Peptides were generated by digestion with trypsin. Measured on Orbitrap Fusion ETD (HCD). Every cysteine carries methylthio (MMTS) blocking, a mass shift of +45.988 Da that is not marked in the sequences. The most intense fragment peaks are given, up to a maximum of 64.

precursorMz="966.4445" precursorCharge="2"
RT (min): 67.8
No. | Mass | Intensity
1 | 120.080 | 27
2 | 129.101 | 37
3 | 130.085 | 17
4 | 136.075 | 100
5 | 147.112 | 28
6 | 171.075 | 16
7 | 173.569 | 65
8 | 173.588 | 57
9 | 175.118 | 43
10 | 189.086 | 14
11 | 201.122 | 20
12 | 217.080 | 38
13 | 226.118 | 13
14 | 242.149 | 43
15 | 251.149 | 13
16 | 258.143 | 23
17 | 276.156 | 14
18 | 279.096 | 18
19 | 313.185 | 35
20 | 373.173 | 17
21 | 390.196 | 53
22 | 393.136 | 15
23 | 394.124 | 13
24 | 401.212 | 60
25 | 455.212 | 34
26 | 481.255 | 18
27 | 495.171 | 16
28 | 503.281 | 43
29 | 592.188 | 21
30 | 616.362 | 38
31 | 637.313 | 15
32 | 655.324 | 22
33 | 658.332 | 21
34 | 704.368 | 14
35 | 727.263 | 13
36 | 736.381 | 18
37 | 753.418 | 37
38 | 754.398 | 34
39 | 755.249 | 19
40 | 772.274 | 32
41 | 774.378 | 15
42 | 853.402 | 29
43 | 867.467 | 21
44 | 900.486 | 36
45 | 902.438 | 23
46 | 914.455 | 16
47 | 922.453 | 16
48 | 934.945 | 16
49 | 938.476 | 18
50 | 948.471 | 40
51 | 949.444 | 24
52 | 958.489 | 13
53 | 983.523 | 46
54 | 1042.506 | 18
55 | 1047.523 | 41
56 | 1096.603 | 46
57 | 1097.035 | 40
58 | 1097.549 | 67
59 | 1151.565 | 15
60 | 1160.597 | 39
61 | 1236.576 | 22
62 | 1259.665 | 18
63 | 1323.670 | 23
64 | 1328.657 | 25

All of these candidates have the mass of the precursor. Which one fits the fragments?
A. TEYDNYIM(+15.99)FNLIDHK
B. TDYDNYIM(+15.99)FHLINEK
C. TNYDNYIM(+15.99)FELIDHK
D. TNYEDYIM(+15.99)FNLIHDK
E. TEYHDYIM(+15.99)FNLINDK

B. Matches among the b and y ions: 2 for A, 13 for B, 2 for C, 2 for D and 1 for E.

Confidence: near certain
Identified fragments:
m/z 120.080: imm(F)
m/z 129.101: y1-H2O
m/z 130.085: y1-NH3
m/z 136.075: imm(Y)
m/z 147.112: y1
m/z 189.086: a2
m/z 217.080: b2
m/z 258.143: y2-H2O
m/z 276.156: y2
m/z 373.173: y3-NH3
m/z 390.196: y3
m/z 393.136: internal YDN
m/z 394.124: internal DYD
m/z 495.171: b4
m/z 503.281: y4
m/z 592.188: b5-NH3
m/z 616.362: y5
m/z 753.418: y6
m/z 755.249: b6-NH3
m/z 772.274: b6
m/z 900.486: y7
m/z 983.523: y8-CH4SO
m/z 1047.523: y8
m/z 1096.603: y9-CH4SO
m/z 1160.597: y9
m/z 1259.665: y10-CH4SO
m/z 1323.670: y10